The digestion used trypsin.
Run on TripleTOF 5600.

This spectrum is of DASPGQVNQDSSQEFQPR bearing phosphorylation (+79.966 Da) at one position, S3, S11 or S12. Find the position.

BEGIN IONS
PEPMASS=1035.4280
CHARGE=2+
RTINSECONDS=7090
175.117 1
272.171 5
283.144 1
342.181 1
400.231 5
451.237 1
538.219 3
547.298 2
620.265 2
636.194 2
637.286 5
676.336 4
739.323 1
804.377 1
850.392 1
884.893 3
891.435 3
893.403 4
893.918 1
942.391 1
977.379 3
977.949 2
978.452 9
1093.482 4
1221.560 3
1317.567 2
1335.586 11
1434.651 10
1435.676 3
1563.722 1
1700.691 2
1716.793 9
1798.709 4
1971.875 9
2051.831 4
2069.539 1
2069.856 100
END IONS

On the basis of y11 at 1335.586, y12 at 1434.651 and y15 at 1716.793, the site that fits is S3, not S11. There is a fit between y11 at 1335.586, y12 at 1434.651 and y15 at 1716.793 and S3, and none between y11 at 1335.586, y12 at 1434.651 and y15 at 1716.793 and S12. S3 is the modified position, so the peptide reads DAS(ph)PGQVNQDSSQEFQPR.

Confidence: secure, 99%
Identified fragments: y1 175.117 | y2 272.171 | y3 400.231 | b6-H3PO4 538.219 | y4 547.298 | b6 636.194 | b7-H3PO4 637.286 | y5 676.336 | y15-NH3++ 850.392 | y7 891.435 | y16-H3PO4++ 893.403 | y16++ 942.391 | b9 977.379 | y8 978.452 | y9 1093.482 | y10 1221.560 | y11-H2O 1317.567 | y11 1335.586 | y12 1434.651 | b16-H3PO4 1700.691 | y15 1716.793 | b16 1798.709 | parent 2069.856